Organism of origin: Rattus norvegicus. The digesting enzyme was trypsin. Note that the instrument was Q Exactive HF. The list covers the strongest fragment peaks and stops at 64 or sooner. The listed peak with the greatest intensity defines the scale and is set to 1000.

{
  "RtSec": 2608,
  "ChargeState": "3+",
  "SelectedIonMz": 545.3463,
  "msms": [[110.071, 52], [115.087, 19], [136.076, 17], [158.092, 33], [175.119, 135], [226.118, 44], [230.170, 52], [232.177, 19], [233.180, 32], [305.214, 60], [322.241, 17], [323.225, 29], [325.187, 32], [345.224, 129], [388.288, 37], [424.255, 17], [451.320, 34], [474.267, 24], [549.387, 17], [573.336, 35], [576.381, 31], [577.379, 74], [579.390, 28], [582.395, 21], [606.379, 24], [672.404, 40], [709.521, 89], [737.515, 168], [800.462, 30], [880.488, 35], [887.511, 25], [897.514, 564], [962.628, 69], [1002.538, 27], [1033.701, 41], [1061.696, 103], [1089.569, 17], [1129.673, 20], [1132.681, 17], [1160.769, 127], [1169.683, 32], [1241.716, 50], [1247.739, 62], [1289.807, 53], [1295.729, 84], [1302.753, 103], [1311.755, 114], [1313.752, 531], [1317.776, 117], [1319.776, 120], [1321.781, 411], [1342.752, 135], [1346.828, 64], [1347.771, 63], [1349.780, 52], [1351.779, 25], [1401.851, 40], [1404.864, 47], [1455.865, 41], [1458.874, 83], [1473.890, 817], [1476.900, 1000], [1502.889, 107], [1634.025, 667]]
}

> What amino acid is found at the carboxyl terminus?
Arginine (R).

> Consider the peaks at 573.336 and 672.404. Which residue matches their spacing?
The match is valine (V): gap 99.068, residue mass 99.068.

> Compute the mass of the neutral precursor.
1633.017 Da, where the mass equals 3 times (m/z − 1.00728).

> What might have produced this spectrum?
  (tmtpro)-K(tmtpro)PQVVEGLR (confidence 0.99)

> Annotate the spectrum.
175.119 = y1 | 345.224 = y3 | 474.267 = y4 | 573.336 = y5 | 672.404 = y6 | 800.462 = y7 | 897.514 = y8 | 737.515 = b1 | 962.628 = b3 | 1061.696 = b4 | 1160.769 = b5 | 1289.807 = b6 | 1346.828 = b7 | 158.092 = y1-NH3 | 880.488 = y8-NH3 | 709.521 = a1 | 1033.701 = a4 | 1634.025 = prec | 325.187 = internal-PQV | 424.255 = internal-PQVV | 305.214 = tag ion

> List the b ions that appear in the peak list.
b1, b3, b4, b5, b6 and b7.

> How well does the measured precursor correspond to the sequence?
The m/z should be 545.3464 in theory, so the error is -0.1 ppm.

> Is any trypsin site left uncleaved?
None present.

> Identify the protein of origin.
E3 ubiquitin-protein ligase HERC2 (Herc2, A0A0G2JUC9), residues 3248 to 3256.